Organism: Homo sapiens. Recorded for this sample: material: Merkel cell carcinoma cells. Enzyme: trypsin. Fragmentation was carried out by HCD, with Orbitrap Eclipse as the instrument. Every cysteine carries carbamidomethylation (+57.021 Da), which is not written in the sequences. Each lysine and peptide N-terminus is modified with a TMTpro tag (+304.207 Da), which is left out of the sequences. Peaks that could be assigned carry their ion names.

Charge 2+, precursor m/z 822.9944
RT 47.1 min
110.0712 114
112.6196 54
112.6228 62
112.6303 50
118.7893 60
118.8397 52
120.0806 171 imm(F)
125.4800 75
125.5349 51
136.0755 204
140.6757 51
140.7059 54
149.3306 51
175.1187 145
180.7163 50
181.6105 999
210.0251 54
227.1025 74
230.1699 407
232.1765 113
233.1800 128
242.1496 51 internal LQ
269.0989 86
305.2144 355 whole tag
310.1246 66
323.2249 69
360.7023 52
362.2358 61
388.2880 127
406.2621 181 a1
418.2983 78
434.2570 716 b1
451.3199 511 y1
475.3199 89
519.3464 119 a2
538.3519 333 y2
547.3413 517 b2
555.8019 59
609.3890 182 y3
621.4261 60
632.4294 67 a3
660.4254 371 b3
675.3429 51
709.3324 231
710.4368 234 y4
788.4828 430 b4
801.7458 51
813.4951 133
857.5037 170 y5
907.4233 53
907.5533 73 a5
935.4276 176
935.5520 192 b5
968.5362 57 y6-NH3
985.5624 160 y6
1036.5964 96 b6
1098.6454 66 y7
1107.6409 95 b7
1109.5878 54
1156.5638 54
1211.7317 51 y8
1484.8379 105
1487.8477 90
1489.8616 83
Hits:
1. ELLQFTASK [0.99]
PTMs: only the fixed ones; Mass error: -0.1 ppm; Protein match: Probable ATP-dependent RNA helicase DHX34 (DHX34, Q14147); Observed mass: 1643.974 Da